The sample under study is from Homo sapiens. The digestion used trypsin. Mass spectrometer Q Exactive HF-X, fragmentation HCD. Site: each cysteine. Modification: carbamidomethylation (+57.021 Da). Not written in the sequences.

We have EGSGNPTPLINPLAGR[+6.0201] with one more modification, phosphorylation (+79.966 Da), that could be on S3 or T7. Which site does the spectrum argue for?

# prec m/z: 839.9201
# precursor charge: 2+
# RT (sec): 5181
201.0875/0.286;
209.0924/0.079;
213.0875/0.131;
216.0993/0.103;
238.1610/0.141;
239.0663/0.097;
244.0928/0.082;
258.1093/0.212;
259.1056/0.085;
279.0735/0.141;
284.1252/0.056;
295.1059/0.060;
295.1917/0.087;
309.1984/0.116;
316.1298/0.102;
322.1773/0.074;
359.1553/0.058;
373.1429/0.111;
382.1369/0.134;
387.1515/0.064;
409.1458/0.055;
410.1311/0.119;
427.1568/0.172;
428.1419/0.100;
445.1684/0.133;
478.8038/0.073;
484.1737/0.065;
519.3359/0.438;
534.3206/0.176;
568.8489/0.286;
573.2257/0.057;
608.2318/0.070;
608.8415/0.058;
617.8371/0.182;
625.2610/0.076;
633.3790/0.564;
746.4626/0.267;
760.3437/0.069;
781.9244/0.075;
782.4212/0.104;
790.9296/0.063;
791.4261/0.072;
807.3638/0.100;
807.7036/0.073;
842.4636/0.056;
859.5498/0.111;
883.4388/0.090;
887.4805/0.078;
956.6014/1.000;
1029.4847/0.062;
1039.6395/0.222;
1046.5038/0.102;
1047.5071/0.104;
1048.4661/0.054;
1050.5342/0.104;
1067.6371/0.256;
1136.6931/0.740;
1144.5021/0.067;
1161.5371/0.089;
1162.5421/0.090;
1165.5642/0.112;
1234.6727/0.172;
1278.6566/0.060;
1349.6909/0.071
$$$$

T7 accounts for b(5) at 445.1684, y(11)(2+) at 617.8371 and y(11) at 1234.6727, which S3 cannot do. Modification site T7, peptide EGSGNPT[+79.9663]PLINPLAGR[+6.0201].

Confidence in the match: confident
Fragment matches:
238.16 → y(2)
259.11 → int(SGN)
279.07 → int(PT[+79.9663])
309.20 → y(3)
427.16 → b(5)-18
428.14 → b(5)-17
445.17 → b(5)
478.80 → y(9)(2+)
519.34 → y(5)
568.85 → y(11)-98(2+)
617.84 → y(11)(2+)
625.26 → b(7)-98
633.38 → y(6)
746.46 → y(7)
790.93 → parent-98(2+)
791.43 → parent-98(2+)+i
859.55 → y(8)
956.60 → y(9)
1039.64 → y(10)-98
1136.69 → y(11)-98
1234.67 → y(11)